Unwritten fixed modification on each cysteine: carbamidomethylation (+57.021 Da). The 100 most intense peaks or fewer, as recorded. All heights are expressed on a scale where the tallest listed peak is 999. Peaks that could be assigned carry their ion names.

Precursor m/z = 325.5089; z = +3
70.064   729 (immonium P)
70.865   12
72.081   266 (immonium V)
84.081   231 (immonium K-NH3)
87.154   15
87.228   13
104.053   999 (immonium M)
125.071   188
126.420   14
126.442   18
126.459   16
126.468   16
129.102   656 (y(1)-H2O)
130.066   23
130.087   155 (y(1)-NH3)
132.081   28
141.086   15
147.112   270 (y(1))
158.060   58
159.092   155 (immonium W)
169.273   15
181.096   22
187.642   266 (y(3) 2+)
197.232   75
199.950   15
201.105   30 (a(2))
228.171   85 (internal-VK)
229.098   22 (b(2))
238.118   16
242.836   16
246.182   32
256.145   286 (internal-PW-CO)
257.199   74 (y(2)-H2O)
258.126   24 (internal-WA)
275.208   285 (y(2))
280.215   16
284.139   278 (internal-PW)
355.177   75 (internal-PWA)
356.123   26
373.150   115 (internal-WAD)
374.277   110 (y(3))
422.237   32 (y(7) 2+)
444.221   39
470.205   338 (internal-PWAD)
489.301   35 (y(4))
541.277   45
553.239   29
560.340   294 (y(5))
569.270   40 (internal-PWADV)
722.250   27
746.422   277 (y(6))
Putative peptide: MPWADVKK
Estimated probability: 0.99
Could also be: n/a
Molecular formula: C45H71N11O11S; Mass error: -0.7 ppm; Intensity explained: 89%; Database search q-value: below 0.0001; Protein match: Histidine--tRNA ligase, mitochondrial (SMACR_05873, A0A8S8ZJA7); Location: 266-273; Organism: Sordaria macrospora

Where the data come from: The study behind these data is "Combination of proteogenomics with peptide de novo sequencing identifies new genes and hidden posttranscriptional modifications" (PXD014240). Origin (species): Sordaria macrospora. Recorded for this sample: strain: R19027 (wild type); genotype: wild type; genome: PRJNA391581; material: mycelium; time: 7 days; medium: BMM liquid medium; method: trypsin digestion, pH 8. Proteins were proteolysed with trypsin.